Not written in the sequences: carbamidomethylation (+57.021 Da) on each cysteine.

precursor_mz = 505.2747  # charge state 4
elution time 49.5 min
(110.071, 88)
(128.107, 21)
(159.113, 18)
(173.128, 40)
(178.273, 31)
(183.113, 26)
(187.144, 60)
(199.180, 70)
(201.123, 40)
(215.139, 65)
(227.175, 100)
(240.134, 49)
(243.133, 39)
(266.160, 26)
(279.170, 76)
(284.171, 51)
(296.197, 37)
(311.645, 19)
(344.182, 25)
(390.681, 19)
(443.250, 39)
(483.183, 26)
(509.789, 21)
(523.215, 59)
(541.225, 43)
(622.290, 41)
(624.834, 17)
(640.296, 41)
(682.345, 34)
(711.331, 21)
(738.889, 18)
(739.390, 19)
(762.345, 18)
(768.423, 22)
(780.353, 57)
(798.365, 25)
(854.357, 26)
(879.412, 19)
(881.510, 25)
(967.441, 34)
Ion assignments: 284.171 y2, 768.423 y6, 881.510 y7, 509.789 y8 2+, 624.834 y10 2+, 682.345 y11 2+, 738.889 y12 2+, 201.123 b2, 443.250 b4, 266.160 y2-H2O, 183.113 b2-H2O, 296.197 b3-H2O, 173.128 a2, 344.182 internal-TLE, 483.183 internal-DTEH, 110.071 Imm-H, 739.390 y12 2+ M+1
First choice: VTLEVIDTEHLEELLHK 0.99
Molecular formula: C90H148N22O30
Precursor mass error: -1.7 ppm
Matched intensity: 37%
Backbone bonds with an ion: 9 of 16
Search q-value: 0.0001
Protein: Semaphorin-3A (SEMA3A, Q14563)
Organism: Homo sapiens
Measured neutral mass: 2017.070 Da
Residues the ladder does not order: V1-T2, L3-E4, T8-E9, E12-L15, H16-K17

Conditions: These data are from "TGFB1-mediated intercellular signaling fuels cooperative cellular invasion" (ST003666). The specimen is from Homo sapiens. Conditioned media from leader and follower cultures; label-free LC-MS/MS proteomics on Orbitrap Fusion Lumos, searched against human UniProtKB/Swiss-Prot. Experimental condition: material: conditioned medium; strain: leader subpopulation. The digest was prepared with trypsin. Instrument and fragmentation method: Thermo Orbitrap Fusion Lumos Tribrid, HCD.